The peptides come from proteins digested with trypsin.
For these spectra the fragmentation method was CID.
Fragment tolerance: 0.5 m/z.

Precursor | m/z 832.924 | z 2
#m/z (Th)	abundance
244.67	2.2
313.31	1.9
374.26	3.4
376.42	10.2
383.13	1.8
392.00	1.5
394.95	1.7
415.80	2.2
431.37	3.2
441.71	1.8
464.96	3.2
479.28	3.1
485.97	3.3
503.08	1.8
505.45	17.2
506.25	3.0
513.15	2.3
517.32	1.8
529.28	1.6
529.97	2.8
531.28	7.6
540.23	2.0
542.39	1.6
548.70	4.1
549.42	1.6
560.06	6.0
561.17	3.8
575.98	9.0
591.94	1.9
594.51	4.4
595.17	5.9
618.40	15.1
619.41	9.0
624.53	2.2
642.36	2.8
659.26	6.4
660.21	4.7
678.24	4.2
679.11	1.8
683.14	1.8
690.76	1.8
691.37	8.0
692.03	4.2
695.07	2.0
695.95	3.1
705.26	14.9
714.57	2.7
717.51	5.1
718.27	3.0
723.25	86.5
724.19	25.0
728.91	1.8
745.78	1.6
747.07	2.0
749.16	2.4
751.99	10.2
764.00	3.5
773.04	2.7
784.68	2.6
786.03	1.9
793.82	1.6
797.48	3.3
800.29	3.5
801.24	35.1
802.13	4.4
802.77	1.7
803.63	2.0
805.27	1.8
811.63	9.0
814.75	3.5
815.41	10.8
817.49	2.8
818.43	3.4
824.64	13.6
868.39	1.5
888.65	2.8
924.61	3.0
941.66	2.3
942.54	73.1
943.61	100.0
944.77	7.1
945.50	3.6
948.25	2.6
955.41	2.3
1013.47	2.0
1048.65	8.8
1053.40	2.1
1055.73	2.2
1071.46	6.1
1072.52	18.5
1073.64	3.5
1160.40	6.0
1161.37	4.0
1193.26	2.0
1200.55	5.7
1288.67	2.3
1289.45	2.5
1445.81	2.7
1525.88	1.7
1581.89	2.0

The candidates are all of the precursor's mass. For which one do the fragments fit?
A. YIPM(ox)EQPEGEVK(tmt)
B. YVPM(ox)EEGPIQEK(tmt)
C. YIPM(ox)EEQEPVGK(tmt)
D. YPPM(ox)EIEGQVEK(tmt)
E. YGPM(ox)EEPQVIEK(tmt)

Answer: E
Ion types: b and y; matched: 4 for A, 4 for B, 4 for C, 5 for D and 13 for E.

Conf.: 99%
Fragment assignments:
* 376.42 = y1
* 505.45 = y2
* 618.40 = y3
* 717.51 = y4
* 942.54 = y6
* 1200.55 = y8
* 723.25 = b6
* 948.25 = b8
* 1160.40 = b10
* 1289.45 = b11
* 924.61 = y6-H2O
* 575.98 = b5-H2O
* 705.26 = b6-H2O
* 724.19 = b6 isotope
* 1161.37 = b10 isotope